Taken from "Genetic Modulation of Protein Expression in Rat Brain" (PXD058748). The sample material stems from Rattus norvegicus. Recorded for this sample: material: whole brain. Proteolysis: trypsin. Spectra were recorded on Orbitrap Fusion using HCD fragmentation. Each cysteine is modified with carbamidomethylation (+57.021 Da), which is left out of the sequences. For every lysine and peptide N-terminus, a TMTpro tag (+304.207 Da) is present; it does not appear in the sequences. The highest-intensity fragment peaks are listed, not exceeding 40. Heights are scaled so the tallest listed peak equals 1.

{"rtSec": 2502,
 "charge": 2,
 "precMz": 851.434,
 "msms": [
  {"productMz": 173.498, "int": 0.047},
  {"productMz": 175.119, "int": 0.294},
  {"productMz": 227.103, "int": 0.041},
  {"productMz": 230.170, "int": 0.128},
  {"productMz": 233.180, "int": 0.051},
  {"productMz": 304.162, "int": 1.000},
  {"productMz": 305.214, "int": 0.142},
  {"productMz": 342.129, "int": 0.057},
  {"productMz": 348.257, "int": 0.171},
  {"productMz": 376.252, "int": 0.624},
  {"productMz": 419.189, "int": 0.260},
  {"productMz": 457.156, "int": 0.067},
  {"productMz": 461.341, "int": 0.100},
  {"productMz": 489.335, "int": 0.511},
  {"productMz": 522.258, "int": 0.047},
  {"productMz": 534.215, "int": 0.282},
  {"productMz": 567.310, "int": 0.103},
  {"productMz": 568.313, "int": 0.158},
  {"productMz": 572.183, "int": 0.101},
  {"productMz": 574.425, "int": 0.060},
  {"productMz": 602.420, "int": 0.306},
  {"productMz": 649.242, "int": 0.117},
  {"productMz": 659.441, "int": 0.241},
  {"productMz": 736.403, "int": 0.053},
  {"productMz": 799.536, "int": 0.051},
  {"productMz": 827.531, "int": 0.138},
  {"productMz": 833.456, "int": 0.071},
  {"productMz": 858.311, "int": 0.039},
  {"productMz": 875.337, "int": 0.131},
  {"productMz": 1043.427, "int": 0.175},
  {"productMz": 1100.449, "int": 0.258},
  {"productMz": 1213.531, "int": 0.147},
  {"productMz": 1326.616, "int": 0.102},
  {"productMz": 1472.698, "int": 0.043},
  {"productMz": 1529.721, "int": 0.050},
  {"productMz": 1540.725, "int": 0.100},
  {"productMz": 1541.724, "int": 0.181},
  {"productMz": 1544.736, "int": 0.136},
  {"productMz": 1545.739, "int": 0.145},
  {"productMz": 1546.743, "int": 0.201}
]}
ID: ALLGPAPEDDDER (prob. 0.99)
PTMs: only the fixed ones
Calculated mass: 1700.8542 Da
Matched intensity: 78%
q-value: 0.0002
Measured neutral mass: 1700.853 Da
Peak identities: 175.119 y1; 227.103 PE internal; 304.162 y2; 305.214 cleaved tag; 342.129 PED internal; 348.257 a1; 376.252 b1; 419.189 y3; 457.156 PEDD internal; 461.341 a2; 489.335 b2; 534.215 y4; 572.183 PEDDD internal; 574.425 a3; 602.420 b3; 649.242 y5; 659.441 b4; 799.536 a6; 827.531 b6; 858.311 y7-NH3; 875.337 y7; 1043.427 y9; 1100.449 y10; 1213.531 y11; 1326.616 y12